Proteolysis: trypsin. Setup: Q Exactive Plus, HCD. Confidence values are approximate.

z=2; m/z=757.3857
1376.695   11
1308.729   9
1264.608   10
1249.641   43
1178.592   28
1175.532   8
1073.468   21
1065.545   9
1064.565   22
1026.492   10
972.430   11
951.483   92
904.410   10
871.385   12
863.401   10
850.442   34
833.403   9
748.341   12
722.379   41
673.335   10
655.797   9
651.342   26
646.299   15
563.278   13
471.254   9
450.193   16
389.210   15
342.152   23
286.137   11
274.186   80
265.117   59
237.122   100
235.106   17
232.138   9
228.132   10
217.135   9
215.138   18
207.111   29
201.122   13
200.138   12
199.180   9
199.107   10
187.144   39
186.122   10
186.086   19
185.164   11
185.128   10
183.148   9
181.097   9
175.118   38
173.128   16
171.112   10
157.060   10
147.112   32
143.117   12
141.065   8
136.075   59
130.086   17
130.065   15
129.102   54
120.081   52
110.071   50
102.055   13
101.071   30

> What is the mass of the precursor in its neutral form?
That works out to 1512.757 Da: (m/z − 1.00728) × 2.

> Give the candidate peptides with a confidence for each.
TYANLTQAYVDVR [confident]

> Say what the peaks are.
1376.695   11 ?
1308.729   9 ?
1264.608   10 ?
1249.641   43 y11
1178.592   28 ?
1175.532   8 ?
1073.468   21 ?
1065.545   9 ?
1064.565   22 y9
1026.492   10 b9
972.430   11 ?
951.483   92 y8
904.410   10 ?
871.385   12 ?
863.401   10 ?
850.442   34 y7
833.403   9 y7-NH3
748.341   12 ?
722.379   41 y6
673.335   10 ?
655.797   9 ?
651.342   26 y5
646.299   15 ?
563.278   13 b5
471.254   9 y4-NH3
450.193   16 b4
389.210   15 y3
342.152   23 ?
286.137   11 ?
274.186   80 y2
265.117   59 b2
237.122   100 a2
235.106   17 int. YA
232.138   9 ?
228.132   10 int. NL
217.135   9 ?
215.138   18 int. LT
207.111   29 int. YA-CO
201.122   13 ?
200.138   12 int. NL-CO
199.180   9 ?
199.107   10 ?
187.144   39 int. LT-CO
186.122   10 ?
186.086   19 int. AN
185.164   11 ?
185.128   10 ?
183.148   9 ?
181.097   9 ?
175.118   38 y1
173.128   16 ?
171.112   10 ?
157.060   10 ?
147.112   32 ?
143.117   12 ?
141.065   8 ?
136.075   59 imm(Y)
130.086   17 ?
130.065   15 ?
129.102   54 ?
120.081   52 ?
110.071   50 ?
102.055   13 ?
101.071   30 imm(Q)

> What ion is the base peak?
That's a2 at m/z 237.122, in other words the first 2 residues (TY), charge 1+, minus CO.